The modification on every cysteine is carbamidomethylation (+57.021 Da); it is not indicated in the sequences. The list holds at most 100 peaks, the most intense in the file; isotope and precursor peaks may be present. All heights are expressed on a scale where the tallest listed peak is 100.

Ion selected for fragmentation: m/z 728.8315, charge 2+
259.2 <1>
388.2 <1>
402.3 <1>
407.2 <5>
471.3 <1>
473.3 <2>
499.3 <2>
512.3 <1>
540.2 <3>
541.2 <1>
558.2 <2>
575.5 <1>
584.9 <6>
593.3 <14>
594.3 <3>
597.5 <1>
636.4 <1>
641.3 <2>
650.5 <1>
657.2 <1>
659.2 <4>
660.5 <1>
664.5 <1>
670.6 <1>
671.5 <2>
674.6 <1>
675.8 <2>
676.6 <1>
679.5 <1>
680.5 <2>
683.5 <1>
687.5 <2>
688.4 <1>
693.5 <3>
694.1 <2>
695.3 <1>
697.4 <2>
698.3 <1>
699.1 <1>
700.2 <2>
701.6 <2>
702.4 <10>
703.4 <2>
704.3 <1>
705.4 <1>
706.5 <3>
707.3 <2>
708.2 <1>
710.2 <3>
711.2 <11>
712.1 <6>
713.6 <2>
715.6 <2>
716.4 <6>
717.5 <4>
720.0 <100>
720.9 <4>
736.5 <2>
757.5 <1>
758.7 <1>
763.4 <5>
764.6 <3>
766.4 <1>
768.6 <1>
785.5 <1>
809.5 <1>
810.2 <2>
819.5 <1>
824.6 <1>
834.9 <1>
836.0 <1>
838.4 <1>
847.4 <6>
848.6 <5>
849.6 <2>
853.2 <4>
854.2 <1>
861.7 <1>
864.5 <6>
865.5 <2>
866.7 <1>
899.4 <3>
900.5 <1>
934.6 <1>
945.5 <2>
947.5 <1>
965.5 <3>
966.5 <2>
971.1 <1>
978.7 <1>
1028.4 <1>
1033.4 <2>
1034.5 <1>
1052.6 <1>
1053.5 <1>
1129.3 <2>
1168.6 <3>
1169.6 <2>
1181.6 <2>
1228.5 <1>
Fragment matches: 407.2 (y(3) +TMR); 706.5 (y(5) +IW); 763.4 (y(6) +G); 965.5 (y(8) +TT); 1181.6 (y(10) +ES); 593.3 (y(4) or b(5)); 720.0 (prec-H2O^2); 764.6 (y(6) isotope); 966.5 (y(8) isotope)
Leading candidate: QM(+15.99)ESTTGIWTMR
Match probability: 0.99
Could also be: nothing close
Modified residues: oxidation on M2
Monoisotopic mass: 1455.6486 Da
Error: -0.1 ppm
Cleavages seen: 5 of 11
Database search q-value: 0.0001
Measured neutral mass: 1455.648 Da

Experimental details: Sample species: Magallana gigas. Sample details: material: gill mitochondria; extract: phosphoprotein-enriched mitochondrial proteins. Peptides were produced with trypsin as the protease. Expect fragment mass errors of up to 0.5 m/z.